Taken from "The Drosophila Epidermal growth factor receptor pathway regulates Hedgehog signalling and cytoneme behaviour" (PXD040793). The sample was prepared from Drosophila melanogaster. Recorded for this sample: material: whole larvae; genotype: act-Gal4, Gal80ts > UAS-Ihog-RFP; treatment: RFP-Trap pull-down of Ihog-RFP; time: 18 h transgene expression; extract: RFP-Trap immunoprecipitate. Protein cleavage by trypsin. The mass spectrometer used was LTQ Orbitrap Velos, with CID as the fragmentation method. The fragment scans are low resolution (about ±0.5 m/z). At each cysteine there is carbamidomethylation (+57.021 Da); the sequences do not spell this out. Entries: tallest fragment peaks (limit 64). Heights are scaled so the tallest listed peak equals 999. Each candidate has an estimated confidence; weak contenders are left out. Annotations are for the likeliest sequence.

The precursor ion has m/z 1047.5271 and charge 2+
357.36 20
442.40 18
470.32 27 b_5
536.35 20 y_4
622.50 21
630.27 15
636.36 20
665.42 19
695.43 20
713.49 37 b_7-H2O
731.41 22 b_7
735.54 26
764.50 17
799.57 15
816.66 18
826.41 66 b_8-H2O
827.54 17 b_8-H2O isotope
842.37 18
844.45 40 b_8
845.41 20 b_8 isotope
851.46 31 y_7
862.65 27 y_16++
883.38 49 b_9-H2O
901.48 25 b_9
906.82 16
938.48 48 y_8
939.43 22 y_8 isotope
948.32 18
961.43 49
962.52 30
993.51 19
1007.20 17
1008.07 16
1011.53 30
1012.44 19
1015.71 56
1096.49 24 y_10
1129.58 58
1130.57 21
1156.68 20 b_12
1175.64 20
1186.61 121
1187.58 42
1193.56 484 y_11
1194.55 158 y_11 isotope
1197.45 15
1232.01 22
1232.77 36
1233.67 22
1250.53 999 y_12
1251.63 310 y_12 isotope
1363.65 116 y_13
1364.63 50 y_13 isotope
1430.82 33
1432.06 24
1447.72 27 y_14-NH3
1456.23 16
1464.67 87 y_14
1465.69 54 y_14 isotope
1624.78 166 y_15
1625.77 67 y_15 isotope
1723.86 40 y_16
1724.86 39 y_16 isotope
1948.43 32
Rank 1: LSGIVCTIGPASSSVEM[Oxidation]LEK
ID confidence: confident
Mods: oxidation on M17; Calculated monoisotopic mass: 2093.0384 Da; Mass error: +0.6 ppm; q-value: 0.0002; Source protein: Pyruvate kinase (Pyk, O62619); Position in protein: 47-66; Organism: Drosophila melanogaster; Precursor neutral mass: 2093.040 Da; Residues whose order the peaks leave open: L1-I4, A11-S12, S14-E16, M17-K20